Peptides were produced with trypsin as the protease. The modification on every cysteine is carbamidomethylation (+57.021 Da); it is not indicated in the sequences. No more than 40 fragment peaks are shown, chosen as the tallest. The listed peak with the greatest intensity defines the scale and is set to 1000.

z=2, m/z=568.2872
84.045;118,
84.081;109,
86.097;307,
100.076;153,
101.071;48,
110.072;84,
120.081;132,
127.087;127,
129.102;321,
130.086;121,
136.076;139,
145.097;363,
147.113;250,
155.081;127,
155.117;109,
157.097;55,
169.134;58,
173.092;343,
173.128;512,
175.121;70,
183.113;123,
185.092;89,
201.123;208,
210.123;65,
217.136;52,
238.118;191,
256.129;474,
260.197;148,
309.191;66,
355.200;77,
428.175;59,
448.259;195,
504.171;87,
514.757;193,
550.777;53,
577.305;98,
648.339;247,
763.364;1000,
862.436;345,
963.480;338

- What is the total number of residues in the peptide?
  The peptide has 11 residues.

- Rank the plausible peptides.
  ATTVDAEGMIK
ID confidence: very strong, 99%
Alternative assignments: none found

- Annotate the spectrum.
  84.045 (immonium E-H2O), 84.081 (immonium K-NH3), 86.097 (immonium L/I), 129.102 (y1-H2O), 130.086 (y1-NH3), 145.097 (a2), 147.113 (y1), 155.081 (b2-H2O), 173.092 (b2), 173.128 (internal-TV-CO), 183.113 (internal-TV-H2O), 201.123 (internal-TV), 256.129 (b3-H2O), 260.197 (y2), 355.200 (b4-H2O), 448.259 (y4), 577.305 (y5), 648.339 (y6), 763.364 (y7), 862.436 (y8), 963.480 (y9)

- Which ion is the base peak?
  The ion y7 accounts for m/z 763.364: the last 7 residues (DAEGMIK), charge 1+.